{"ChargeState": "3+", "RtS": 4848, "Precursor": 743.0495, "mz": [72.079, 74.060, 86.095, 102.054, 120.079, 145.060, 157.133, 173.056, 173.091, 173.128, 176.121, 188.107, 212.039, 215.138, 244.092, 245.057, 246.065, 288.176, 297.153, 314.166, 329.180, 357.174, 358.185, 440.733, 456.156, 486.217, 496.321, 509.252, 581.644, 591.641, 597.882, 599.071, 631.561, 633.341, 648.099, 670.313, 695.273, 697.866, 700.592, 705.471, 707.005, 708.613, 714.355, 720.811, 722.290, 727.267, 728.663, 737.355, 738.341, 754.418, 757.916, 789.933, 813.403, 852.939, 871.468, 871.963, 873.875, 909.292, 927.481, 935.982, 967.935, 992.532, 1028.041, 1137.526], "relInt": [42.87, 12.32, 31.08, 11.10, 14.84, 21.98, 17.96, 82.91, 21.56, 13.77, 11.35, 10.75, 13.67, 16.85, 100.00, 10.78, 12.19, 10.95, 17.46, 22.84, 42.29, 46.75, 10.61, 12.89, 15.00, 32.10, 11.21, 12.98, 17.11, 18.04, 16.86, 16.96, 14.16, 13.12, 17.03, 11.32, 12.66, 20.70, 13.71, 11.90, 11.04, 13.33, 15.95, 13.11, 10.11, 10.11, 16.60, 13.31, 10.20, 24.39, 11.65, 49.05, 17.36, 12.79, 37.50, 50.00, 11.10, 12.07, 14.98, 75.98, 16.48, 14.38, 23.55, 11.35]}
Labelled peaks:
ion	m/z
y1++	74.060
y4+	496.321
y11++	633.341
y12++	697.866
y13++	754.418
y14++	789.933
y15++	871.468
y16++	935.982
y17++	992.532
y18++	1028.041
b1+	173.056
b2+	244.092
b3+	357.174
b4+	486.217
y16-NH3++	927.481
a1+	145.060
a3+	329.180
int TL	215.138
immonium V	72.079
immonium L/I	86.095
immonium E	102.054
y15++ iso1	871.963
Candidates:
1. [Carbamyl]-EAIEYAIENDRPSVTLVHK (confidence 90%)
PTMs: carbamylation on the N-terminus
Chemical formula: C97H155N27O33
Calculated monoisotopic mass: 2226.1281 Da
Share of listed intensity explained: 57%
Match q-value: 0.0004
Source protein: Isocitrate dehydrogenase (NADP(+)) (icd, I3R7T1)
Organism: Haloferax mediterranei
Residues whose order the peaks leave open: N9-T15, L16-H18

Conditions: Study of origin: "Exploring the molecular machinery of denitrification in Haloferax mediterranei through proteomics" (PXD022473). The sample was obtained from Haloferax mediterranei ATCC 33500. Experimental condition: strain: R-4 (ATCC 33500); material: membrane fraction (detergent micelles); genotype: wild type; treatment: anaerobic with 50 mM nitrate (denitrifying); time: 6 days anaerobic incubation; medium: 20% salt water with 0.5% yeast extract; extract: Triton X-100 solubilised membrane proteins; method: reversed-phase peptide LC, positive ESI QTOF, Auto MS/MS. Cleavage enzyme: trypsin. Method used for fragmentation: CID.